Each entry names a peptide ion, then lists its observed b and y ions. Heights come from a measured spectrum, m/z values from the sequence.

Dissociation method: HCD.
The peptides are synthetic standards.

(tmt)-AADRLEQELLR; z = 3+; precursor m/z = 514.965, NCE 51
175.119	100	y1
288.203	14	y2
301.207	35	b1
322.190	17	b4(2+)
372.244	28	b2
378.732	3	b5(2+)
401.287	18	y3
443.253	28	b6(2+)
487.271	63	b3
507.283	12	b7(2+)
528.812	2	y8(2+)
530.330	9	y4
571.804	7	b8(2+)
628.346	13	b9(2+)
658.388	13	y5
787.431	14	y6
900.515	9	y7

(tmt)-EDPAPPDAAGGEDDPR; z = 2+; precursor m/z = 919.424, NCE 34
175.119	4	y1
272.172	100	y2
359.213	3	b1
387.199	1	y3
474.240	27	b2
642.330	7	b4
887.385	2	y9
951.462	3	b7
1196.518	1	y12
1364.608	2	y14
1566.676	2	b14

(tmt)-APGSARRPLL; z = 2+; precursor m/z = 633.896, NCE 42
132.102	4	y1
245.186	2	y2
301.207	100	b1
342.239	12	y3
398.260	2	b2
463.280	21	b7(2+)
483.796	14	y9(2+)
498.340	19	y4
511.806	3	b8(2+)
542.314	10	b4
568.349	11	b9(2+)
769.452	7	b6
869.532	3	y8
925.553	9	b7
966.584	26	y9
1022.606	2	b8

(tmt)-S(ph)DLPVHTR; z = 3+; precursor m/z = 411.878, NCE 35
175.119	24	y1
207.116	23	y3(2+)
256.651	3	y4(2+)
276.167	24	y2
305.177	36	y5(2+)
361.719	5	y6(2+)
397.169	4	b1
413.226	100	y3
512.195	60	b2
512.294	44	y4
609.347	41	y5
625.280	51	b3
821.401	2	b5

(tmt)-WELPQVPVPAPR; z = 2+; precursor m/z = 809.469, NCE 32
175.119	6	y1
272.172	9	y2
343.209	2	y3
416.250	39	b1
440.262	23	y4
480.785	1	y9(2+)
539.330	2	y5
545.292	92	b2
636.383	38	y6
658.376	94	b3
735.451	8	y7
755.429	3	b4
863.510	4	y8
883.488	21	b5
960.562	100	y9
982.556	36	b6
1073.647	34	y10
1079.609	2	b7
1178.677	19	b8
1202.689	27	y11
1346.767	4	b10

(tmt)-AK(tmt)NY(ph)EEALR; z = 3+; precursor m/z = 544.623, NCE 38
175.119	100	y1
288.203	11	y2
301.207	16	b1
329.736	16	b2(2+)
359.240	28	y3
386.758	15	b3(2+)
488.283	14	y4
508.273	11	b4(2+)
572.794	28	b5(2+)
617.325	4	y5
637.315	82	b6(2+)
666.332	11	y8(2+)
672.834	69	b7(2+)
729.376	44	b8(2+)
860.355	3	y6
974.398	8	y7

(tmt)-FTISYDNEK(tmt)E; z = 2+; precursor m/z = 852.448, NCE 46
377.239	100	b1
478.286	82	b2
505.318	21	y2
591.370	19	b3
634.361	5	y3
678.402	14	b4
748.404	8	y4
841.466	1	b5
863.431	3	y5
956.493	7	b6
1026.494	1	y6
1070.536	2	b7
1113.526	2	y7

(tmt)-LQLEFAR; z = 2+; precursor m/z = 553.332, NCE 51
175.119	74	y1
246.156	10	y2
343.254	55	b1
393.224	17	y3
471.313	100	b2
522.267	4	y4
584.397	29	b3
635.351	4	y5
713.440	18	b4
763.410	2	y6